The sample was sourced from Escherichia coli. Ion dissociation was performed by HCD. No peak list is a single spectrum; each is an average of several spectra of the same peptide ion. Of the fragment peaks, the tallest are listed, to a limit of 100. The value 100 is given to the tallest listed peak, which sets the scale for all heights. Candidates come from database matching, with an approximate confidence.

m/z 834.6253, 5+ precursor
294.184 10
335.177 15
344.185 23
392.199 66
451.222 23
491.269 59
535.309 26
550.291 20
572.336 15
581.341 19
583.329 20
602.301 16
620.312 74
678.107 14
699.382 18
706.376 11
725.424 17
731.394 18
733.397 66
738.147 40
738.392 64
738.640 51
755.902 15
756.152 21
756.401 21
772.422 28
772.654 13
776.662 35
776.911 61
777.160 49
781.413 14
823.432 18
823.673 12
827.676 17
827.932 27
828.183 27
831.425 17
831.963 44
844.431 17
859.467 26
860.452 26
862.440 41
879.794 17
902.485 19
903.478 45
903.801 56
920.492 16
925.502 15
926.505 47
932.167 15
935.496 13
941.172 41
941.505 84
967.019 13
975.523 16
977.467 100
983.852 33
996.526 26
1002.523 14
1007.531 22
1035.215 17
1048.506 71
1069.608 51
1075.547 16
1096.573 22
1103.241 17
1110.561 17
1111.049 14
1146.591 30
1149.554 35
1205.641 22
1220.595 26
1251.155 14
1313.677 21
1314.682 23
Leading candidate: Q[Gln->pyro-Glu]PLEVVRDKLTAITDWTAENVHHAIQATADELEVGMGK
How sure: 99%
Other contenders: none
Calculated monoisotopic mass: 4168.0899 Da
Intensity explained: 50%
Order not fixed by the main ion series: Q1-E4, V6-D8, K9-L10, T11-D15, W16-T17, A18-H23, M36-K38
Fragment annotation: [(294.184, "a3+"), (335.177, "y3+"), (392.199, "y4+"), (451.222, "b4+"), (491.269, "y5+"), (550.291, "b5+"), (572.336, "b10-H2O++"), (581.341, "b10++"), (602.301, "y6-H2O+"), (620.312, "y6+"), (733.397, "y7+"), (831.963, "b15++"), (844.431, "y8-H2O+"), (862.440, "y8+"), (879.794, "b23+++"), (902.485, "b8-H2O+"), (903.478, "b24+++"), (903.801, "b24+++ isotope"), (920.492, "b8+"), (941.172, "b25+++"), (941.505, "b25+++ isotope"), (967.019, "b17-NH3++"), (975.523, "b17++"), (977.467, "y9+"), (983.852, "b26+++"), (1007.531, "b27+++"), (1048.506, "y10+"), (1103.241, "b30+++"), (1149.554, "y11+"), (1220.595, "y12+")]